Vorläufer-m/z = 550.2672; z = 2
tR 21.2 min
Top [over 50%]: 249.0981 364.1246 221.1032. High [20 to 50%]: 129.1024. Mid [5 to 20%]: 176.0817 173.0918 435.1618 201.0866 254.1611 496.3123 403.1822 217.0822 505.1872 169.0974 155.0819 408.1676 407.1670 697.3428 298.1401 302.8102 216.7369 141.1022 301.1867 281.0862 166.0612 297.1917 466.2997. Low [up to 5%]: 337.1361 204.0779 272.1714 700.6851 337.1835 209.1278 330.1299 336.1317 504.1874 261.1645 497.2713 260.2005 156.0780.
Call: AEEAKPAPAES
Posterior probability: 90%
Alternative assignments: none found
Chemical formula: C46H74N12O19 | Calculated monoisotopic mass: 1098.5193 Da | Error: +0.5 ppm | Intensity explained: 11% | Backbone bonds with an ion: 3 of 10 | Order taken from the database: A1-E2, A4-A7, P8-S11
Ions assigned: 403.1822 (y4) | 201.0866 (b2) | 330.1299 (b3) | 697.3428 (b7) | 217.0822 (y2-H2O) | 173.0918 (a2)

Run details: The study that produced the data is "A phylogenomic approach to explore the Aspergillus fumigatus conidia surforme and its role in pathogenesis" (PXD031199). Conditions of this sample: material: conidial surface peptides (trypsin shaving); medium: potato dextrose agar. For digestion, trypsin was used. Instrument of acquisition: Q Exactive HF.